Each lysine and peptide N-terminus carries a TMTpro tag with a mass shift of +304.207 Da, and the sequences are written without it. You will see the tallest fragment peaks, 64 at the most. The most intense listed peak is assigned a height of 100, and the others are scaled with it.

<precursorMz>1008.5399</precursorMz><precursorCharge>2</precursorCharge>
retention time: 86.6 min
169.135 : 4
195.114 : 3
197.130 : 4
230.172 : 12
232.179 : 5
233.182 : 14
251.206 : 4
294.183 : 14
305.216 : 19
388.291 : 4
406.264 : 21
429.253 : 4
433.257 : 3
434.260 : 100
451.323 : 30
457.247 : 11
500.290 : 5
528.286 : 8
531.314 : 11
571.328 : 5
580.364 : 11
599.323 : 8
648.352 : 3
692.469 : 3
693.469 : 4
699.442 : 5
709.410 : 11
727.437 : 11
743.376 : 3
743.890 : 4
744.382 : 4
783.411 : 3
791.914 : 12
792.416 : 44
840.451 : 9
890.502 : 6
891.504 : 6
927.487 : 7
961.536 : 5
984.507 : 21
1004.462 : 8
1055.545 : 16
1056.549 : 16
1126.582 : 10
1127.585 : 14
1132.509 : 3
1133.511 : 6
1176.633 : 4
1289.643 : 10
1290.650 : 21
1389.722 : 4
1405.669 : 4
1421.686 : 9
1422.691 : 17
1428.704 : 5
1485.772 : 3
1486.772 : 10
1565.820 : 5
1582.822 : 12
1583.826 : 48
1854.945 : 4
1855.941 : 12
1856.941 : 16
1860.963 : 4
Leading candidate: EPPVYAAGSMEEK
Reliability: 0.99
Chemical formula: C77[13C]14H144N16[15N]4O28S; Calculated mass: 2015.0531 Da; Backbone bonds with an ion: 11 of 12; Order taken from the database: P3-V4
Annotated peaks: PV-CO internal at 169.135; PP internal at 195.114; PV internal at 197.130; PPV internal at 294.183; intact tag at 305.216; a1 at 406.264; b1 at 434.260; y1 at 451.323; PPVY internal at 457.247; PPVYA internal at 528.286; b2 at 531.314; y2 at 580.364; PPVYAA internal at 599.323; a4 at 699.442; y3 at 709.410; b4 at 727.437; y12++ at 791.914; y4 at 840.451; b5 at 890.502; b5 M+1 at 891.504; y5 at 927.487; b6 at 961.536; y6 at 984.507; y7 at 1055.545; y7 M+1 at 1056.549; y8 at 1126.582; b9 at 1176.633; y9 at 1289.643; y11 at 1485.772; y12 at 1582.822

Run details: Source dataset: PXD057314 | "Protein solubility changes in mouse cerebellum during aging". In terms of species, the sample is from Mus musculus. The digesting enzyme was trypsin. How were the spectra acquired? On Orbitrap Exploris 480, using HCD.